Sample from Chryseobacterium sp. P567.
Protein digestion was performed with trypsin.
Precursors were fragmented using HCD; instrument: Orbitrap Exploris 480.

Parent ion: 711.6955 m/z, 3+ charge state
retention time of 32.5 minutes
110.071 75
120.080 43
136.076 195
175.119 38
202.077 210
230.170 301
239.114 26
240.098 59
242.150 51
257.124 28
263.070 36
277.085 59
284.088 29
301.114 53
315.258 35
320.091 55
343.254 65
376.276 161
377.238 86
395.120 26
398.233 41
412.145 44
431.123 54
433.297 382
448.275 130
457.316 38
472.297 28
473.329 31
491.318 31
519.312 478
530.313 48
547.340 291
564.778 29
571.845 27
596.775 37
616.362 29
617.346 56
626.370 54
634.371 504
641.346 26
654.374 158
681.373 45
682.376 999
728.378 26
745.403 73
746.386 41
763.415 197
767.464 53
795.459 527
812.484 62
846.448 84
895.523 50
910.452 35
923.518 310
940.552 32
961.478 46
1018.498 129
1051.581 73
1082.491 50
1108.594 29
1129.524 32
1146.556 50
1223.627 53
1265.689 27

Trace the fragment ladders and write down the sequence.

The precursor at m/z 711.6955 with charge 3+ has a neutral mass of 2132.065 Da.

Stepping through the y ions from the C-terminus, beginning from water plus a proton (19.018):
y1 376.276: +357.258 = K(+229.16)
y2 433.297: +57.021 = G
y3 547.340: +114.043 = N
y4 634.371: +87.031 = S
y5 763.415: +129.044 = E
y6 910.452: +147.037 = M(+15.99)
y8 1082.491: +172.039 = a mass that would fit D + G
From the last y ion up to MH+: 1050.58 = unidentified residues

In the b series, reading runs from the N-terminus and begins at a proton (1.007):
b1 377.238: +376.231 = F with the terminal +229.16
b2 448.275: +71.037 = A
b3 519.312: +71.037 = A
b4 682.376: +163.064 = Y
b5 795.459: +113.083 = L/I
b6 923.518: +128.059 = Q
b7 1051.581: +128.063 = Q
b8 1108.594: +57.013 = G
b9 1223.627: +115.033 = D

The spectrum is assigned to (+229.16)-FAAYLQQGDM(+15.99)ESNGK(+229.16), calculated mass 2132.061 Da. The steps do not tell L from I, so the letters chosen there are not shown by the ladders.

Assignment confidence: 99%
Identified fragments:
* 376.276 = y1
* 433.297 = y2
* 547.340 = y3
* 634.371 = y4
* 763.415 = y5
* 910.452 = y6
* 1082.491 = y8
* 377.238 = b1
* 448.275 = b2
* 519.312 = b3
* 682.376 = b4
* 795.459 = b5
* 923.518 = b6
* 1051.581 = b7
* 1108.594 = b8
* 1223.627 = b9
* 530.313 = y3-NH3
* 616.362 = y4-H2O
* 617.346 = y4-NH3
* 745.403 = y5-H2O
* 746.386 = y5-NH3
* 846.448 = y6-CH4SO
* 961.478 = y7-CH4SO
* 1018.498 = y8-CH4SO
* 1146.556 = y9-CH4SO
* 596.775 = y9-H2O++
* 491.318 = a3
* 767.464 = a5
* 895.523 = a6
* 242.150 = int(LQ)
* 257.124 = int(QQ)
* 263.070 = int(DM(+15.99))
* 277.085 = int(M(+15.99)E)
* 301.114 = int(QGD)
* 320.091 = int(GDM(+15.99))
* 120.080 = imm F
* 136.076 = imm Y
* 230.170 = whole tag